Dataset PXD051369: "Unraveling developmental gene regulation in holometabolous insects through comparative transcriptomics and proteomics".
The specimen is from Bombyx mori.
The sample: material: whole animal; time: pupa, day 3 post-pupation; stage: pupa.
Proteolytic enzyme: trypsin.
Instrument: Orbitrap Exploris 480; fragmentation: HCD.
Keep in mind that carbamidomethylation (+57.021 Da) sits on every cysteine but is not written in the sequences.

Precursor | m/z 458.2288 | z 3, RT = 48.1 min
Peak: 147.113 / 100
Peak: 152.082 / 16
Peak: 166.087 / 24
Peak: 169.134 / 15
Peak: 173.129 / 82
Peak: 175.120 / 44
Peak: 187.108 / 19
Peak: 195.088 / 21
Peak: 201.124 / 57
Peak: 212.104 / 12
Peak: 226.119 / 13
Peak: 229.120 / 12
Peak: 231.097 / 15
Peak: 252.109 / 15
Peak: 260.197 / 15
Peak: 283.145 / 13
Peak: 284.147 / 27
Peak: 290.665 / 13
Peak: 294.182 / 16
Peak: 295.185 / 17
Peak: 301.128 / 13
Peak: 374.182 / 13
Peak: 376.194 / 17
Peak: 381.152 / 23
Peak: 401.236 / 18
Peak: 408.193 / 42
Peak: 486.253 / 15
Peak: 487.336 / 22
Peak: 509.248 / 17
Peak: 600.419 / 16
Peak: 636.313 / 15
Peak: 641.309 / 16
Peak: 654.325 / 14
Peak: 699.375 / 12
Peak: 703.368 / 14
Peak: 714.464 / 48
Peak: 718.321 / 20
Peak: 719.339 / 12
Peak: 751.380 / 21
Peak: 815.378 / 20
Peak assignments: y1 (166.087), b2 (195.088), y3 (374.182), b4 (381.152), b5 (509.248), y5 (636.313)
Best match: HGADKVEVYHAF 80%; or something unlisted 20%
Observed mass: 1371.665 Da